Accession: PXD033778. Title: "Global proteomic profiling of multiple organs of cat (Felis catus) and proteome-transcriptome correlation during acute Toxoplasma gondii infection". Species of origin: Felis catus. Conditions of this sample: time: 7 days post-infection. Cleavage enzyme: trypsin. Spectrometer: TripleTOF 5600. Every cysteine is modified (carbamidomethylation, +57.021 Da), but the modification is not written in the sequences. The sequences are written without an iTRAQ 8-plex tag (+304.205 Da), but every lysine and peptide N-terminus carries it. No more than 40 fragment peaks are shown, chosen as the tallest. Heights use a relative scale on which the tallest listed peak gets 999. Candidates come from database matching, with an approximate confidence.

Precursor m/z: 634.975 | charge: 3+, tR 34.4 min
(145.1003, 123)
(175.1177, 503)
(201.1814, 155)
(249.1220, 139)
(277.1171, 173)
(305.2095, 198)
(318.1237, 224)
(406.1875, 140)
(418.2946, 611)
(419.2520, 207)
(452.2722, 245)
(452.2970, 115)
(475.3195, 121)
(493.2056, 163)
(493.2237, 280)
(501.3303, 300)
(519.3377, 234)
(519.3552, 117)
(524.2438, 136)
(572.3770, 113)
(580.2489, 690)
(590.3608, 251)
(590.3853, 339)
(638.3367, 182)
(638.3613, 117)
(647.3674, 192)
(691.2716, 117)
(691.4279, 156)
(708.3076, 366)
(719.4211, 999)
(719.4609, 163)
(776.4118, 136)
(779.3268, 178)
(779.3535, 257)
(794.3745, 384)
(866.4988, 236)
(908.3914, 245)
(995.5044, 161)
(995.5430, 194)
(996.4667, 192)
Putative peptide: LTAEFEEAQSSACR [99%]
Monoisotopic mass: 1901.9096 Da
Matched intensity: 64%
Bond coverage: 12 of 13
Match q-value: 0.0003
From protein: Ribosome receptor lysine/proline rich domain-containing protein (RRBP1, A0ABI7VW53)
Position in protein: 1403-1416
Organism: Felis catus
Precursor neutral mass: 1901.903 Da
Residues the ladder does not order: A12-C13
Fragment annotation:
(145.1003, 123) ?
(175.1177, 503) y1+
(201.1814, 155) ?
(249.1220, 139) internal EF-CO
(277.1171, 173) internal EF
(305.2095, 198) ?
(318.1237, 224) y2-NH3+
(406.1875, 140) y3+
(418.2946, 611) b1+
(419.2520, 207) ?
(452.2722, 245) ?
(452.2970, 115) ?
(475.3195, 121) ?
(493.2056, 163) ?
(493.2237, 280) y4+
(501.3303, 300) b2-H2O+
(519.3377, 234) b2+
(519.3552, 117) ?
(524.2438, 136) ?
(572.3770, 113) b3-H2O+
(580.2489, 690) y5+
(590.3608, 251) ?
(590.3853, 339) b3+
(638.3367, 182) ?
(638.3613, 117) ?
(647.3674, 192) ?
(691.2716, 117) y6-NH3+
(691.4279, 156) a4+
(708.3076, 366) y6+
(719.4211, 999) b4+
(719.4609, 163) ?
(776.4118, 136) ?
(779.3268, 178) ?
(779.3535, 257) y7+
(794.3745, 384) ?
(866.4988, 236) b5+
(908.3914, 245) y8+
(995.5044, 161) ?
(995.5430, 194) b6+
(996.4667, 192) ?